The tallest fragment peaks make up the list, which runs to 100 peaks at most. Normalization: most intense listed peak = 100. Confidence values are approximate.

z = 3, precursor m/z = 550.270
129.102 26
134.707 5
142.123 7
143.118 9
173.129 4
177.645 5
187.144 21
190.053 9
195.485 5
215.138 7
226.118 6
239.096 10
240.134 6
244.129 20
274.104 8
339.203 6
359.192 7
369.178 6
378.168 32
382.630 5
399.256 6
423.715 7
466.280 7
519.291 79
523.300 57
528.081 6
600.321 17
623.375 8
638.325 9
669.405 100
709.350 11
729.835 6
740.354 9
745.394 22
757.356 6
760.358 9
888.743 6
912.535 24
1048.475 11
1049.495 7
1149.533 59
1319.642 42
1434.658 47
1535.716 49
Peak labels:
m/z 466.280: y4
m/z 523.300: y5 +G
m/z 638.325: y6 +D
m/z 709.350: y7 +A
m/z 423.715: y8++ +H
m/z 1048.475: y10 +SD
m/z 1149.533: y11 +T
m/z 1319.642: y13 +GI
m/z 1434.658: y14 +D
m/z 1535.716: y15 +T
m/z 215.138: b2 +IT
m/z 369.178: b4-H2O
m/z 187.144: a2
m/z 274.104: int(TDG)
m/z 359.192: int(GITS)
ID: ITDGITSDHADGPPPR
Estimated probability: 0.99
Other contenders: nothing close
Modifications: none; Calculated mass: 1647.7853 Da; Share of listed intensity explained: 43%; Backbone bonds with an ion: 10 of 15

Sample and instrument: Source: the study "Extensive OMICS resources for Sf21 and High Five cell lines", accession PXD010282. The study covers Spodoptera frugiperda and Trichoplusia ni. The sample: strain: High Five; material: cells; extract: tryptic peptides, high pH reversed-phase prefractionated; method: MaxQuant Andromeda peak list, HCD FTMS. Proteolysis: trypsin. Multiply charged fragments may be listed at their singly charged m/z, since the data were charge-deconvoluted.